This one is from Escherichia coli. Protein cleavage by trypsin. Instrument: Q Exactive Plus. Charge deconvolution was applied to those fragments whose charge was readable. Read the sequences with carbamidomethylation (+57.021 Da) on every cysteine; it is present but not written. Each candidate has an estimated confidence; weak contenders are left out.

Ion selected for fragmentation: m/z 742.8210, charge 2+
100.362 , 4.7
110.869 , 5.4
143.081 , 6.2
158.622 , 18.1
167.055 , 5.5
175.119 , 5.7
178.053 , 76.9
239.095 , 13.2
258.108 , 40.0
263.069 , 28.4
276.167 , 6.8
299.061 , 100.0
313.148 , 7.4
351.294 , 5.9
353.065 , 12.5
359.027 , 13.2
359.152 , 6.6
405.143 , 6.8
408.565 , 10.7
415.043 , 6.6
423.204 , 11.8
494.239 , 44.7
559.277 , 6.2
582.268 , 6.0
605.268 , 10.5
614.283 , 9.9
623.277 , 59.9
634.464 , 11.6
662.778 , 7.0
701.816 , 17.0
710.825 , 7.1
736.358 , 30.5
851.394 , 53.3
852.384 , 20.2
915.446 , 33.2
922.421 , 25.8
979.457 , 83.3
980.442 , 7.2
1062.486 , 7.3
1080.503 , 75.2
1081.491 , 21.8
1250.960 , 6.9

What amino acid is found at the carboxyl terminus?
Arginine, symbol R.

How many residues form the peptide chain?
Residues: 14.

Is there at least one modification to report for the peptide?
Yes, the peptide bears oxidation on M4 and oxidation on M12.

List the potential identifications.
AADM(ox)TGADIEAM(ox)TR (99%)

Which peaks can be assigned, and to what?
143.08 is b2, 175.12 is y1, 258.11 is b3, 263.07 is internal DM(ox), 276.17 is y2, 405.14 is b4, 423.20 is y3, 494.24 is y4, 582.27 is y11-CH4SO++, 605.27 is y5-H2O, 614.28 is y11++, 623.28 is y5, 662.78 is y12-H2O++, 710.83 is prec-CH4SO++, 736.36 is y6, 851.39 is y7, 922.42 is y8, 979.46 is y9, 1062.49 is y10-H2O, 1080.50 is y10

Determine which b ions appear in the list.
b2, b3 and b4.